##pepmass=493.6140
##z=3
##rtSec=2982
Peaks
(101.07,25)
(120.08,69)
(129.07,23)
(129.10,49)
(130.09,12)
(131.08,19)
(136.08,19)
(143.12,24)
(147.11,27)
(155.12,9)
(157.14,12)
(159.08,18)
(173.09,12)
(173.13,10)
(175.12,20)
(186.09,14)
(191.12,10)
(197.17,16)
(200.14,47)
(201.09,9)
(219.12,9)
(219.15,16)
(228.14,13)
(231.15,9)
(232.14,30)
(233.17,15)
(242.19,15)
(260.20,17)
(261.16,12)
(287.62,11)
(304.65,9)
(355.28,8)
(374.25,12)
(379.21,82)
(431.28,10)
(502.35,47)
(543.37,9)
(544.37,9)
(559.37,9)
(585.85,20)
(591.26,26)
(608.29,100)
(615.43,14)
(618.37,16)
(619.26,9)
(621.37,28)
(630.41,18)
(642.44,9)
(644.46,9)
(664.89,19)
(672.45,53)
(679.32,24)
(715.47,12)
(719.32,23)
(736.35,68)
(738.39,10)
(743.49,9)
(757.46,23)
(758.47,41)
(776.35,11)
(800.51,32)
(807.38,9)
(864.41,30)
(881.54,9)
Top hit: KILFIGAGANDFGR
Match confidence: 0.99
Also possible: n/a
Mods: none
Theoretical neutral mass: 1477.8041 Da
Explained intensity: 55%
Cleavages seen: 11 of 13
Peak assignments: internal-GA-CO (101.07), imm F (120.08), internal-GA (129.07), y1 (175.12), internal-AN (186.09), y2 (232.14), internal-LF-CO (233.17), b2 (242.19), internal-LF (261.16), y5++ (304.65), b3 (355.28), internal-ILF (374.25), y3 (379.21), b4 (502.35), y5-NH3 (591.26), y5 (608.29), b5 (615.43), b6 (672.45), y6 (679.32), y7-NH3 (719.32), y7 (736.35), b7 (743.49), b8 (800.51), y8 (807.38), y9 (864.41)

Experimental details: Experimental condition: material: bacterial cells; medium: meat simulation medium; time: exponential growth phase. Proteolysis was carried out with trypsin. Acquisition: HCD on Q Exactive HF-X.